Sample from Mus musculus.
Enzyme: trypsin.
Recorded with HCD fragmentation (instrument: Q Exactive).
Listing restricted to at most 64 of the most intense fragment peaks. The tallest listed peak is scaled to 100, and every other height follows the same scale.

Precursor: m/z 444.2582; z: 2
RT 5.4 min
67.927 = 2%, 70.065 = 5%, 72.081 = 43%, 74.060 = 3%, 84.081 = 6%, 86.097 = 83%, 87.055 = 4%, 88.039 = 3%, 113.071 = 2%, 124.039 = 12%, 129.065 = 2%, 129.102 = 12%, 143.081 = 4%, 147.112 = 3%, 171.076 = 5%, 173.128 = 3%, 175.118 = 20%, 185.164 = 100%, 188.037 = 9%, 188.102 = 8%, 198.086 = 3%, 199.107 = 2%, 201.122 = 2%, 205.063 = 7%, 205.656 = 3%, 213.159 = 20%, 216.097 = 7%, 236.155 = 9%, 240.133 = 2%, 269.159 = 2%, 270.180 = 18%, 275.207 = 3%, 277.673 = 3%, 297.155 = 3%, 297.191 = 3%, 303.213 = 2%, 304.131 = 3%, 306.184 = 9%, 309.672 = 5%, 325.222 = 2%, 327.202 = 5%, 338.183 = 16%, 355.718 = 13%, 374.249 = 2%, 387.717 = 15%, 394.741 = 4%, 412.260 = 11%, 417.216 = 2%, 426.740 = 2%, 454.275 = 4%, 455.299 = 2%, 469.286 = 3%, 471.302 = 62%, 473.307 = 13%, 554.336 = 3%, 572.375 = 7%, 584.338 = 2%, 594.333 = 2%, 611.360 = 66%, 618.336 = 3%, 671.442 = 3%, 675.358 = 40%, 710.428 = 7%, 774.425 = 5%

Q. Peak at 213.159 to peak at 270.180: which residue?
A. The gap is 57.021, which matches glycine (G), residue mass 57.021.

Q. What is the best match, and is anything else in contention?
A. LVGM[+15.9949]PAKR
P(correct): 99%
Other candidates: none close

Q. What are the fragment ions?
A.
| m/z | ion |
|---|---|
| 70.065 | immonium P |
| 72.081 | immonium V |
| 84.081 | immonium K-NH3 |
| 86.097 | immonium L/I |
| 175.118 | y1 |
| 185.164 | a2 |
| 205.063 | internal-GM[+15.9949] |
| 213.159 | b2 |
| 236.155 | y4 2+ |
| 270.180 | b3 |
| 277.673 | y5-CH4SO 2+ |
| 297.191 | internal-PAK |
| 303.213 | y2 |
| 304.131 | internal-VGM[+15.9949] |
| 306.184 | y6-CH4SO 2+ |
| 309.672 | y5 2+ |
| 338.183 | y6 2+ |
| 355.718 | y7-CH4SO 2+ |
| 374.249 | y3 |
| 387.717 | y7 2+ |
| 412.260 | prec-CH4SO 2+ |
| 417.216 | b4 |
| 454.275 | y4-NH3 |
| 471.302 | y4 |
| 554.336 | y5-CH4SO |
| 611.360 | y6-CH4SO |
| 618.336 | y5 |
| 675.358 | y6 |
| 710.428 | y7-CH4SO |
| 774.425 | y7 |